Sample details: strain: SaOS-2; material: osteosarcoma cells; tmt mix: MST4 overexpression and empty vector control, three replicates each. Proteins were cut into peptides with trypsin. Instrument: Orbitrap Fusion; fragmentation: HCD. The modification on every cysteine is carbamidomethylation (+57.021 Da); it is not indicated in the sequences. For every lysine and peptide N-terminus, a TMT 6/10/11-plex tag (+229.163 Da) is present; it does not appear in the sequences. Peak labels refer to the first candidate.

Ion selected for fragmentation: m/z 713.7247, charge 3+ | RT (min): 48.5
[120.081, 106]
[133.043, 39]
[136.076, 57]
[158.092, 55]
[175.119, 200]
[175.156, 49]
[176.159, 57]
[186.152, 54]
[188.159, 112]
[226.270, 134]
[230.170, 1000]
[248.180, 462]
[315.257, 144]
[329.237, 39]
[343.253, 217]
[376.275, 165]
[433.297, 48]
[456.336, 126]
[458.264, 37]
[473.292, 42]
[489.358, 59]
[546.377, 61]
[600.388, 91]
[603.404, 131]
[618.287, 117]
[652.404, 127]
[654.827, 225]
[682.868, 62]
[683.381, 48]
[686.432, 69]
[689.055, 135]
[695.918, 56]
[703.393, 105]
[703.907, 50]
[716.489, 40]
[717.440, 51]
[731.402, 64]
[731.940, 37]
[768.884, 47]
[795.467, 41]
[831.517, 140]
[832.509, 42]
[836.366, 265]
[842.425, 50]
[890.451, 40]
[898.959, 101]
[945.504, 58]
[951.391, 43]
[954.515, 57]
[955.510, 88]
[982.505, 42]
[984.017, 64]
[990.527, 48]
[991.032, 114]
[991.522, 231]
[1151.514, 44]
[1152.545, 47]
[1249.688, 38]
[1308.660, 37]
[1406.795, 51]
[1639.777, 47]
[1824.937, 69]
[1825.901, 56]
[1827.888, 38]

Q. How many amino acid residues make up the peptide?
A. It has 14 residues.

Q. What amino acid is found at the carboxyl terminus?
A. Arginine, i.e. R.

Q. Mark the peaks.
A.
| m/z | ion |
|---|---|
| 175.119 | y1 |
| 836.366 | y7 |
| 951.391 | y8 |
| 1308.660 | y9 |
| 654.827 | y9²⁺ |
| 768.884 | y11²⁺ |
| 842.425 | y12²⁺ |
| 898.959 | y13²⁺ |
| 343.253 | b1 |
| 456.336 | b2 |
| 603.404 | b3 |
| 716.489 | b4 |
| 831.517 | b5 |
| 652.404 | b7²⁺ |
| 695.918 | b8²⁺ |
| 795.467 | b10²⁺ |
| 158.092 | y1-NH3 |
| 890.451 | y13-NH3²⁺ |
| 315.257 | a1 |
| 120.081 | imm(F) |
| 133.043 | imm(C(cam)) |
| 230.170 | tag ion |

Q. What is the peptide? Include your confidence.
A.
1. ILFLDKDSAQNCTR | 99%